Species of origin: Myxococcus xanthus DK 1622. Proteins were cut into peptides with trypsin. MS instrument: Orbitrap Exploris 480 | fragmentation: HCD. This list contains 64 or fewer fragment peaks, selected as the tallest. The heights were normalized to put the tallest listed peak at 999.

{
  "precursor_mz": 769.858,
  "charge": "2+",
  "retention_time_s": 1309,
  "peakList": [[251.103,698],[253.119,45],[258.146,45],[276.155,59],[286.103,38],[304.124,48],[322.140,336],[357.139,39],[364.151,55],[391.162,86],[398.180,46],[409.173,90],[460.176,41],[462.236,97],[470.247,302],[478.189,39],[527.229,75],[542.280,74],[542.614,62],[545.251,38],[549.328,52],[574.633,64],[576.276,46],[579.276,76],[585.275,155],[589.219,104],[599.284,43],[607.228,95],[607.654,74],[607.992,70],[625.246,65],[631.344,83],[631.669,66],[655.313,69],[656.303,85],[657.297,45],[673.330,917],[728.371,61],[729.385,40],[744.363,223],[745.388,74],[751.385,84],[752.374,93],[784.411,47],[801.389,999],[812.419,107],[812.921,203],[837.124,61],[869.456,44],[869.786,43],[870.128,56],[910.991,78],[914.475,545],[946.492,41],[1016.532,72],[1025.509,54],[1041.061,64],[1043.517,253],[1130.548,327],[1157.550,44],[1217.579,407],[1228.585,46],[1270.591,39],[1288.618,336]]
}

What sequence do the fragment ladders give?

Taking the precursor at m/z 769.858 with its charge of 2+, we get a neutral mass of 1537.701 Da.

y series, C-terminal residue first, counted from water plus a proton (19.018):
y2 276.155: +257.137 = a gap that may be E + K, or R + T (this step gives no order)
y3 462.236: +186.081 = W
y4 576.276: +114.040 = N
y5 673.330: +97.054 = P
y6 744.363: +71.033 = A
y7 801.389: +57.026 = G
y8 914.475: +113.086 = L/I
y9 1043.517: +129.042 = E
y10 1130.548: +87.031 = S
y11 1217.579: +87.031 = S
y12 1288.618: +71.039 = A
Difference between MH+ and the last y ion: 250.09 = a gap that may be S + Y (this step gives no order)

b fragments, read from the N-terminus, starting with one proton (1.007):
b2 251.103: +250.096 = a gap that may be S + Y (this step gives no order)
b3 322.140: +71.037 = A
b4 409.173: +87.033 = S
b6 625.246: +216.073 = a gap that may be D + T, or E + S (this step gives no order)

Partial sequence: [gap 250.096]ASSELGAPNW[gap 257.137]. Each L may be isoleucine.

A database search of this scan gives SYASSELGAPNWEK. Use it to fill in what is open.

The gap of 250.096 is SY, calculated 250.095.
The gap of 257.137 is EK, calculated 257.138.
The whole peptide comes to 1537.705 Da, against 1537.701 measured.

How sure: confident
What each peak is: 251.103 b2, 258.146 y2-H2O, 276.155 y2, 322.140 b3, 391.162 b4-H2O, 398.180 int(PNW), 409.173 b4, 462.236 y3, 478.189 b5-H2O, 576.276 y4, 625.246 b6, 656.303 y5-NH3, 673.330 y5, 744.363 y6, 801.389 y7, 914.475 y8, 1025.509 y9-H2O, 1043.517 y9, 1130.548 y10, 1217.579 y11, 1288.618 y12